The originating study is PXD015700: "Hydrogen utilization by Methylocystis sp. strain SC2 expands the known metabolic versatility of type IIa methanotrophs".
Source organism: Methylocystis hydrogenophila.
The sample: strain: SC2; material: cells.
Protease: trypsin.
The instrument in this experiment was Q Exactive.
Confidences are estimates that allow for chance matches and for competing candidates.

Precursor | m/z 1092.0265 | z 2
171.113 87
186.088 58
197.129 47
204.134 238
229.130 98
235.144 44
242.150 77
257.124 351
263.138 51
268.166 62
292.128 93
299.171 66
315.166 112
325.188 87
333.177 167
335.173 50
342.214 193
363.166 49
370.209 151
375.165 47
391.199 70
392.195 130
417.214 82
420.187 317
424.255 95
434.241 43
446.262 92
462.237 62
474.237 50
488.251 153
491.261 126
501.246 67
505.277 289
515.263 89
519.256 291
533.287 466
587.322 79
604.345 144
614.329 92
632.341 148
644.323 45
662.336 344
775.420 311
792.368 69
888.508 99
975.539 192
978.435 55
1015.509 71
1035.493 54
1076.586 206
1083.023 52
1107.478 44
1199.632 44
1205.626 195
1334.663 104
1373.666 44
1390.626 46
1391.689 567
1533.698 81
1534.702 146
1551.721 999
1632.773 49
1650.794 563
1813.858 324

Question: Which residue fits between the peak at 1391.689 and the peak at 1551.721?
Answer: Gap 160.032: cysteine (C) with carbamidomethylation, residue mass 160.031.

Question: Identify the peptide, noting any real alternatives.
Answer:
* IGAGAYVC[Carbamidomethyl]GEETSLLESLEGK (very high)

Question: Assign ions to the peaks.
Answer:
  204.13 y2
  333.18 y3
  446.26 y4
  662.34 y6
  775.42 y7
  888.51 y8
  975.54 y9
  1076.59 y10
  1205.63 y11
  1334.66 y12
  1391.69 y13
  1551.72 y14
  1813.86 y16
  1035.49 y20++
  171.11 b2
  242.15 b3
  299.17 b4
  370.21 b5
  632.34 b7
  792.37 b8
  978.44 b10
  1107.48 b11
  315.17 y3-H2O
  644.32 y6-H2O
  1533.70 y14-H2O
  1534.70 y14-NH3
  515.26 b6-H2O
  614.33 b7-H2O
  1390.63 b14-H2O
  1632.77 b16-H2O
  342.21 a5
  604.35 a7
  1083.02 p-H2O++
  186.09 int(GAG)
  235.14 int(YV-CO)
  257.12 int(GAGA)
  263.14 int(YV)
  292.13 int(GAY)
  363.17 int(AGAY)
  391.20 int(GAYV)